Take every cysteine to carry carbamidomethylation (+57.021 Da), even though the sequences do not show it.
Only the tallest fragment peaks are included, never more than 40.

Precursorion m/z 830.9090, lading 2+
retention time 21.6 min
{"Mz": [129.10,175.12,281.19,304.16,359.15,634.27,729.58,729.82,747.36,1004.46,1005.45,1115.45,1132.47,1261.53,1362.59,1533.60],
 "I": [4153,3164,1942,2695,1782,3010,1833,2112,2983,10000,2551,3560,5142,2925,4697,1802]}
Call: KAVTEQGAELSNEER
Certainty: very likely
Theoretical neutral mass: 1659.8064 Da
Precursor error: -1.8 ppm
Intensity explained: 56%
Backbone bonds with an ion: 6 of 14
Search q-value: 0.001
Source protein: 14-3-3 protein theta (Ywhaq, P68254)
Location: 27-41
Neutral mass: 1659.803 Da
Peptide ends: one end was not made by the enzyme
Labelled peaks:
1004.46 → y9
1362.59 → y12
175.12 → y1
634.27 → y5
747.36 → y6
304.16 → y2
281.19 → b3-H2O
359.15 → int TEQ

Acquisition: Species sampled: Mus musculus. Experimental condition: material: cerebral cortex; genotype: Cre control; sex: male; time: 3 months of age; extract: anti-14-3-3θ immunoprecipitation. Proteolysis: trypsin. Instrument: LTQ Orbitrap Velos; fragmentation: HCD.